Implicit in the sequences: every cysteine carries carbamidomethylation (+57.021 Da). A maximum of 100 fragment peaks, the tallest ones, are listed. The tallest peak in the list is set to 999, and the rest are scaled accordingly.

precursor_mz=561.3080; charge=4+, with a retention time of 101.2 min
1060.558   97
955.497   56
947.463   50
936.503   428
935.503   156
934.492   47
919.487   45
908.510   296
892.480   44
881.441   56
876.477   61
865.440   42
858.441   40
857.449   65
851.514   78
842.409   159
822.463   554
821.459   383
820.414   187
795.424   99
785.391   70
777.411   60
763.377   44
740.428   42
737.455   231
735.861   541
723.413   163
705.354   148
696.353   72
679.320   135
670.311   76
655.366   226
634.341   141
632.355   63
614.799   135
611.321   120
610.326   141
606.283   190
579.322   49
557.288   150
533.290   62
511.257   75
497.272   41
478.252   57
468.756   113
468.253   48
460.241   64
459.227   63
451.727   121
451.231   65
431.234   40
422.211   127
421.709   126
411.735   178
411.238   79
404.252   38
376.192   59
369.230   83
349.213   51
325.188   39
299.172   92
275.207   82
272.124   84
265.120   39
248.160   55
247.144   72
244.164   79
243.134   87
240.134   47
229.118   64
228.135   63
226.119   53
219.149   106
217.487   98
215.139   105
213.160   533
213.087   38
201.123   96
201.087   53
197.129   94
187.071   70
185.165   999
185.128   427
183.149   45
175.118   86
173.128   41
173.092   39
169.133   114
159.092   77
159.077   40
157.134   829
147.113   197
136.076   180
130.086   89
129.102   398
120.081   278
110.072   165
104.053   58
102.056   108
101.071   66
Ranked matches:
- QRPEVIKPVFDLGETEEKK: good
Molecular formula: C100H164N26O32
Calculated mass: 2241.2005 Da
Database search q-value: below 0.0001
Species: Homo sapiens
Measured neutral mass: 2241.203 Da
Residues the ladder does not order: Q1-E4, P8-D11
Ions assigned: y1-H2O (129.102), F immonium (120.081), b11 2+ (655.366), y1 (147.113), y7 (820.414), b6 (723.413), y5 (634.341), b5 (610.326), E immonium (102.056), y1-NH3 (130.086), y2 (275.207), b7 (851.514), b4 (511.257), y12 2+ (696.353), a1 (101.071), y4 (533.290), y6 (763.377), b13 2+ (740.428), y3 (404.252)

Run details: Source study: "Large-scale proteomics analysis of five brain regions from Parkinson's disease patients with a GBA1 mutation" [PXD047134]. Sample species: Homo sapiens. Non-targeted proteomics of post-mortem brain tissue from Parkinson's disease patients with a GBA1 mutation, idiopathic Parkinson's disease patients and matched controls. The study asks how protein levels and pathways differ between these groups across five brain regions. Sample details: material: brain tissue; clinical group: idiopathic Parkinson's disease. Proteolysis was carried out with trypsin. Instrument: Q Exactive HF; fragmentation: HCD.